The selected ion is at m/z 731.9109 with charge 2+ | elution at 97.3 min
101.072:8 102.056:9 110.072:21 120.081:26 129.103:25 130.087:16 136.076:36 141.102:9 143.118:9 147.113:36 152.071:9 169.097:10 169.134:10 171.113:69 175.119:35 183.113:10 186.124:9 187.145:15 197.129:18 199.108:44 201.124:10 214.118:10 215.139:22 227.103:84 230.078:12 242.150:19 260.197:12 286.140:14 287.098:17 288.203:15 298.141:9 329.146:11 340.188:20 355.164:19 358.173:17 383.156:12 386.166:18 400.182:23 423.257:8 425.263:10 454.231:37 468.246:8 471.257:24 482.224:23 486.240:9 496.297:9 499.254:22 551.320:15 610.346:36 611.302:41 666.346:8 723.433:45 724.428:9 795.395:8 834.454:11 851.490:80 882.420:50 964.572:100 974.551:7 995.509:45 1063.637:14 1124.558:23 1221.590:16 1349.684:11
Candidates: {"LGDNVIQINAHLR": "very high"}
Theoretical neutral mass: 1461.8052 Da
Precursor mass error: +1.4 ppm
Share of listed intensity explained: 44%
Bond coverage: 11 of 12
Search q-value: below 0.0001
From protein: Histone 24 (his-24, P10771)
Protein's organism: Caenorhabditis elegans
Order not fixed by the main ion series: L1-G2
Explained peaks:
  101.072 imm Q
  110.072 imm H
  143.118 a2
  171.113 b2
  175.119 y1
  286.140 b3
  287.098 internal GDN
  288.203 y2
  329.146 internal DNV
  383.156 b4-17
  386.166 internal GDNV
  400.182 b4
  425.263 y3
  471.257 a5
  482.224 b5-17
  496.297 y4
  499.254 b5
  610.346 y5
  723.433 y6
  834.454 y7-17
  851.490 y7
  964.572 y8
  1063.637 y9
Looks chimeric with: IGAPEISEDQYIK [z=2] - y1 147.113, b3 242.150, y2 260.197, b5 468.246, y4 551.320, y5 666.346, y6 795.395, y7 882.420, y8 995.509

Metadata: Organisms in this study: Caenorhabditis elegans and Homo sapiens. Proteins were digested with trypsin. Data were collected with HCD fragmentation on Q Exactive HF.